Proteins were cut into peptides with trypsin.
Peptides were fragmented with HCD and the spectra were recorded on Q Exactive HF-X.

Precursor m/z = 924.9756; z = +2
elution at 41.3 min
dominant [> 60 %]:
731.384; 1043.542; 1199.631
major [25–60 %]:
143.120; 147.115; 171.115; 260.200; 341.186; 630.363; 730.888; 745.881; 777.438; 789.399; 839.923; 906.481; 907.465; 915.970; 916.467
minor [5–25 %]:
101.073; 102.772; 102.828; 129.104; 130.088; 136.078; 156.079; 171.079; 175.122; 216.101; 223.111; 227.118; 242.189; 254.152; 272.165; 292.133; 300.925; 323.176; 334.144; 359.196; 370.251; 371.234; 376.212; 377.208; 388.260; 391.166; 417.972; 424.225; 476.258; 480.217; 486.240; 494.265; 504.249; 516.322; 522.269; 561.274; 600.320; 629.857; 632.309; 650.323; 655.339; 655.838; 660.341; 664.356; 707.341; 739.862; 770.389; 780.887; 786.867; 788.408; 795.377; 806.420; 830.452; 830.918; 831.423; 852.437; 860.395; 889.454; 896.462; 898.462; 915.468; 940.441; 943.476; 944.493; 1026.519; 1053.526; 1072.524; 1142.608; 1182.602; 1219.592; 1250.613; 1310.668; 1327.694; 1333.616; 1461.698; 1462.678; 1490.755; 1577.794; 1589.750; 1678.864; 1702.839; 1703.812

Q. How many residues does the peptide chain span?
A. 16 residues long.

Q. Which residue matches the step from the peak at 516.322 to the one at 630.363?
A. Observed difference: 114.041. Matching residue: asparagine (N). Residue mass: 114.043.

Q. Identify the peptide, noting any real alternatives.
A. GITSYQGVHEFNQQLK, secure, 99%

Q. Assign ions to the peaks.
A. 1043.54: y8, 1199.63: y10, 839.92: y14++, 916.47: prec-NH3++, 789.40: y13++, 906.48: y7, 260.20: y2, 341.19: b4-H2O, 630.36: y5, 143.12: a2, 777.44: y6, 147.12: y1, 171.12: b2, 745.88: y12++, 915.97: prec-H2O++, 129.10: y1-H2O, 943.48: b9, 504.25: b5-H2O, 1310.67: y11-NH3, 272.17: b3, 1327.69: y11, 1072.52: b10, 655.84: y11-NH3++, 1142.61: y9, 1490.76: y12, 522.27: y8++, 388.26: y3, 130.09: y1-NH3, 359.20: b4, 1461.70: b13, 516.32: y4, 1589.75: b14, 101.07: immonium Q, 831.42: y14-H2O++ iso1, 1219.59: b11, 136.08: immonium Y, 650.32: b6, 292.13: int(YQ), 795.38: b14++, 806.42: b8, 788.41: b8-H2O, 1577.79: y13, 780.89: y13-NH3++, 655.34: y11-H2O++, 664.36: y11++, 1026.52: y8-NH3, 370.25: y3-H2O, 632.31: b6-H2O, 391.17: int(EFN), 371.23: y3-NH3, 707.34: b7, 480.22: int(TSYQ), 254.15: b3-H2O, 1702.84: b15, 600.32: y10++, 786.87: b14-NH3++, 830.92: y14-H2O++, 1182.60: y10-NH3, 242.19: y2-H2O, 889.45: y7-NH3, 896.46: y15++

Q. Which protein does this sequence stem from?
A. isochorismate synthase (MX635_02480, A0AAW8RAE1, Carnobacterium divergens), residues 76 to 91.